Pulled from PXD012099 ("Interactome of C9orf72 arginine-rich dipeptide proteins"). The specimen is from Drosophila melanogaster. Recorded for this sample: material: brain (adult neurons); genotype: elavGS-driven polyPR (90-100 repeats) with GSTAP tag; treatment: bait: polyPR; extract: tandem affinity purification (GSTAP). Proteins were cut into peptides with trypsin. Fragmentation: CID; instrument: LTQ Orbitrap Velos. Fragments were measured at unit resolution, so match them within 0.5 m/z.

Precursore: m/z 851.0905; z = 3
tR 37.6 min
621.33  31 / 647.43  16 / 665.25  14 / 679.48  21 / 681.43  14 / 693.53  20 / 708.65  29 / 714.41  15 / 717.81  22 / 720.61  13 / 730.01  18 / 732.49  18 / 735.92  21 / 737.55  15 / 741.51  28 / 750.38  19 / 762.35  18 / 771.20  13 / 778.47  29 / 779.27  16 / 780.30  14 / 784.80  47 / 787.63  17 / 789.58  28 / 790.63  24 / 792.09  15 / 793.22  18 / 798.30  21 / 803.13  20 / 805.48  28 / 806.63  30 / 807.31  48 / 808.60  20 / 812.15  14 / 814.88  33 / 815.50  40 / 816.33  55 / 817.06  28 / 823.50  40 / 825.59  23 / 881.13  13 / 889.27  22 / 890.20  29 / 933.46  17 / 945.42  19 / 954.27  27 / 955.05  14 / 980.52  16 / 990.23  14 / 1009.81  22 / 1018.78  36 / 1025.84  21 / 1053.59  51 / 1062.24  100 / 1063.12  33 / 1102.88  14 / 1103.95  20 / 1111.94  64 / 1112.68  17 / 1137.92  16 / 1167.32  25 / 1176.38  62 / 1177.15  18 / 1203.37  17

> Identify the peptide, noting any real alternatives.
  SLEVSEEKANQREEEYKNQIK 0.99

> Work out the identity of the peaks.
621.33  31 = n/a / 647.43  16 = n/a / 665.25  14 = n/a / 679.48  21 = n/a / 681.43  14 = n/a / 693.53  20 = n/a / 708.65  29 = n/a / 714.41  15 = n/a / 717.81  22 = n/a / 720.61  13 = n/a / 730.01  18 = n/a / 732.49  18 = n/a / 735.92  21 = n/a / 737.55  15 = n/a / 741.51  28 = n/a / 750.38  19 = n/a / 762.35  18 = n/a / 771.20  13 = n/a / 778.47  29 = n/a / 779.27  16 = n/a / 780.30  14 = n/a / 784.80  47 = y19 3+ / 787.63  17 = n/a / 789.58  28 = n/a / 790.63  24 = n/a / 792.09  15 = n/a / 793.22  18 = n/a / 798.30  21 = n/a / 803.13  20 = n/a / 805.48  28 = n/a / 806.63  30 = n/a / 807.31  48 = n/a / 808.60  20 = n/a / 812.15  14 = n/a / 814.88  33 = n/a / 815.50  40 = b14 2+ / 816.33  55 = n/a / 817.06  28 = n/a / 823.50  40 = n/a / 825.59  23 = y13 2+ / 881.13  13 = n/a / 889.27  22 = n/a / 890.20  29 = n/a / 933.46  17 = n/a / 945.42  19 = n/a / 954.27  27 = y15 2+ / 955.05  14 = n/a / 980.52  16 = n/a / 990.23  14 = n/a / 1009.81  22 = n/a / 1018.78  36 = y16 2+ / 1025.84  21 = b17 2+ / 1053.59  51 = n/a / 1062.24  100 = y17 2+ / 1063.12  33 = n/a / 1102.88  14 = n/a / 1103.95  20 = n/a / 1111.94  64 = y18 2+ / 1112.68  17 = n/a / 1137.92  16 = n/a / 1167.32  25 = n/a / 1176.38  62 = y19 2+ / 1177.15  18 = n/a / 1203.37  17 = b20 2+

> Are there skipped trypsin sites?
Yes, 3: after K8, R12 and K17.

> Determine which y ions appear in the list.
y13, y15, y16, y17, y18 and y19.

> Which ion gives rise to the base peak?
mz=1062.24; ion=y17 2+; description=the last 17 residues (SEEKANQREEEYKNQIK), charge 2+